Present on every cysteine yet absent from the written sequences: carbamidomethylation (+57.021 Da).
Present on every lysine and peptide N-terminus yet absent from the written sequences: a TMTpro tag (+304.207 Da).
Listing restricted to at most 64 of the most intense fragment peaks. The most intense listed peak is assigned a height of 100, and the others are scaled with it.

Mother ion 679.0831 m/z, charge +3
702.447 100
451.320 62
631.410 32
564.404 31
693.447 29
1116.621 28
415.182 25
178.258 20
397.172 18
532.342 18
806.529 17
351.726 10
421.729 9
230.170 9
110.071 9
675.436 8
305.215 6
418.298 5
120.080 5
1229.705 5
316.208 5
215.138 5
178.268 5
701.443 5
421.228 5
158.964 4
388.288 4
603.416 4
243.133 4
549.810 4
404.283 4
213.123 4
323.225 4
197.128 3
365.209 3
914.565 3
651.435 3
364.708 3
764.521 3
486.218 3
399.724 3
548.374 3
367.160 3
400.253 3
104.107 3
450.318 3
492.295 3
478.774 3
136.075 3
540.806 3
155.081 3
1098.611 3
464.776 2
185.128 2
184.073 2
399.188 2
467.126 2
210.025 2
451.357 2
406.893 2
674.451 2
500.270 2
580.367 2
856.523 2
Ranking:
* LNVAP[Oxidation]VSDIIEIK [0.65]
Observed mass: 2034.227 Da
Annotation: {"451.320": "y1", "564.404": "y2", "693.447": "y3", "806.529": "y4", "418.298": "b1", "532.342": "b2", "631.410": "b3", "702.447": "b4", "914.565": "b6", "1116.621": "b8", "1229.705": "b9", "675.436": "y3-H2O", "1098.611": "b8-H2O", "603.416": "a3", "674.451": "a4", "185.128": "internal P[Oxidation]V-CO", "213.123": "internal P[Oxidation]V", "215.138": "internal IE-CO", "243.133": "internal IE", "415.182": "internal P[Oxidation]VSD", "305.215": "tag ion"}

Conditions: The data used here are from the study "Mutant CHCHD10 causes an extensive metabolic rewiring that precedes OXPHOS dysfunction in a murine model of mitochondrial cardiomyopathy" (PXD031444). Source organism: Mus musculus. Peptides were produced with trypsin as the protease. The fragmentation method was HCD, and the measurements were made on Orbitrap Fusion Lumos.